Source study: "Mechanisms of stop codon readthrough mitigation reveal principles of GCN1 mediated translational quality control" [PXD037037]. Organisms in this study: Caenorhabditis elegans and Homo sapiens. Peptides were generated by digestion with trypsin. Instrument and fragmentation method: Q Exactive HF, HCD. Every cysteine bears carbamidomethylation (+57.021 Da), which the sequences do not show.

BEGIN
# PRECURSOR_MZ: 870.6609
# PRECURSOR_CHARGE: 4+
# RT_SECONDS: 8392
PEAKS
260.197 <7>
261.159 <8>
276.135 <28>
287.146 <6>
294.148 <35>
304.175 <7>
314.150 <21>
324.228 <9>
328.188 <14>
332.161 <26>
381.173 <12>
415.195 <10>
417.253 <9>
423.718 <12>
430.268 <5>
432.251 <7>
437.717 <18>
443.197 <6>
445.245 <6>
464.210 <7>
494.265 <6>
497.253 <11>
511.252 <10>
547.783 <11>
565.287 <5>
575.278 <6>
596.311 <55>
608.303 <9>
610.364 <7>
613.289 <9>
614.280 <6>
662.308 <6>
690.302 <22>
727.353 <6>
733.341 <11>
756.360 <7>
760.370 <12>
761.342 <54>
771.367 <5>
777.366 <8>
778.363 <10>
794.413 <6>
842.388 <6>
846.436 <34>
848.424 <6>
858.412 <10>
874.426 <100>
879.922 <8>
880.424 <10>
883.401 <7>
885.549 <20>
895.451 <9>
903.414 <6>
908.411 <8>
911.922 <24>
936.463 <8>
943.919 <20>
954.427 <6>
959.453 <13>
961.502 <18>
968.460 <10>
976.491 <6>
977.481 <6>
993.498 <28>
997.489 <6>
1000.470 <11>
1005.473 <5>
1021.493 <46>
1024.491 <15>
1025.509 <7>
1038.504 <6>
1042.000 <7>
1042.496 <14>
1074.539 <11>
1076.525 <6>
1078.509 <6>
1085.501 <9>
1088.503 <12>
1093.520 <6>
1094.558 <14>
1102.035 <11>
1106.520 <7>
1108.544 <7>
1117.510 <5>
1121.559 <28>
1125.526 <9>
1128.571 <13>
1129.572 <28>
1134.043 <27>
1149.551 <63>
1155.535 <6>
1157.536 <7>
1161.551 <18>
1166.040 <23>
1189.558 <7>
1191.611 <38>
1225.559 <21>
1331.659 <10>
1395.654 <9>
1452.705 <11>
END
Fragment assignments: 294.148 is y2, 494.265 is y4, 608.303 is y5, 771.367 is y6, 858.412 is y7, 959.453 is y8, 1088.503 is y9, 1225.559 is y10, 613.289 is y10++, 1395.654 is y12, 777.366 is y14++, 943.919 is y17++, 1000.470 is y18++, 1117.510 is y20++, 1166.040 is y21++, 304.175 is b2, 464.210 is b3, 690.302 is b5, 761.342 is b6, 381.173 is b6++, 874.426 is b7, 437.717 is b7++, 1021.493 is b8, 511.252 is b8++, 1149.551 is b9, 575.278 is b9++, 430.268 is y4-CH4SO, 895.451 is y8-CH4SO, 1024.491 is y9-CH4SO, 1161.551 is y10-CH4SO, 1331.659 is y12-CH4SO, 911.922 is y17-CH4SO++, 968.460 is y18-CH4SO++, 1134.043 is y21-CH4SO++, 1157.536 is y21-NH3++, 287.146 is b2-NH3, 662.308 is a5, 846.436 is a7, 993.498 is a8, 1121.559 is a9, 314.150 is internal-PSF-H2O, 332.161 is internal-PSF, 445.245 is internal-PSFL
Possible identities:
1. FRCPEALFQPSFLGM[+15.9949]ESAGIHETSYNSIM[+15.9949]K | 0.99
Modified residues: oxidation on M15 and oxidation on M29; Intensity explained: 58%; Backbone bonds with an ion: 20 of 29; Stretches of unproven order: F1-R2, P4-E5, S11-F12, G14-E16, S17-A18, G19-I20, S27-I28, M29-K30